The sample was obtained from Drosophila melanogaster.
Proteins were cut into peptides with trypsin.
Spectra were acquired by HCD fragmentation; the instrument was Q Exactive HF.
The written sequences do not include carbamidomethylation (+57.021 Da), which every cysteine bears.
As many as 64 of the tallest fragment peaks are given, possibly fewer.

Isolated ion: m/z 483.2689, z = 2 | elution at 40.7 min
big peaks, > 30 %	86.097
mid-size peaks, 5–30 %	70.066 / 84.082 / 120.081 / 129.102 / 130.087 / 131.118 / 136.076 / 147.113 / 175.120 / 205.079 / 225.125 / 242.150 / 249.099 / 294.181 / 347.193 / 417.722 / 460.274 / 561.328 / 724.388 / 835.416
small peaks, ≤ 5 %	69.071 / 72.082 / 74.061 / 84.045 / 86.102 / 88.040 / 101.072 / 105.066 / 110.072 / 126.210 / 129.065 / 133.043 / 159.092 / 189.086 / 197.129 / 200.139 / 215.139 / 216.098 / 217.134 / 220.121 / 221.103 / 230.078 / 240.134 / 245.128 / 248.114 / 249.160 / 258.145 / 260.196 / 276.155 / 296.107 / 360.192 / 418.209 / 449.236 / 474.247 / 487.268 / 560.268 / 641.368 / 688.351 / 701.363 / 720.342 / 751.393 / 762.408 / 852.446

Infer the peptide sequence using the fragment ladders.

Precursor (2+) at m/z 483.2689: neutral mass 964.523 Da.

Starting from water plus a proton (19.018), the y series reads from the C-terminus:
y1 147.113: +128.095 = K
y2 276.155: +129.042 = E
y3 347.193: +71.038 = A
y4 460.274: +113.081 = L/I
y5 561.328: +101.054 = T
y6 724.388: +163.060 = Y
y7 852.446: +128.058 = Q
Beyond the last y ion, up to the whole peptide (MH+): 113.08 = L/I

The matched sequence, IQYTIAEK, has a theoretical mass of 964.523 Da. The ladders do not distinguish L from I.

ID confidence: 0.99
Matched peaks: 74.061 imm. T, 84.045 imm. E-H2O, 84.082 imm. K-NH3, 86.097 imm. L/I, 101.072 imm. Q, 129.102 y1-H2O+, 130.087 y1-NH3+, 136.076 imm. Y, 147.113 y1+, 197.129 TI-H2O internal, 215.139 TI internal, 225.125 b2-NH3+, 242.150 b2+, 258.145 y2-H2O+, 276.155 y2+, 347.193 y3+, 417.722 y7-H2O++, 418.209 y7-NH3++, 449.236 YTIA internal, 460.274 y4+, 561.328 y5+, 724.388 y6+, 835.416 y7-NH3+, 852.446 y7+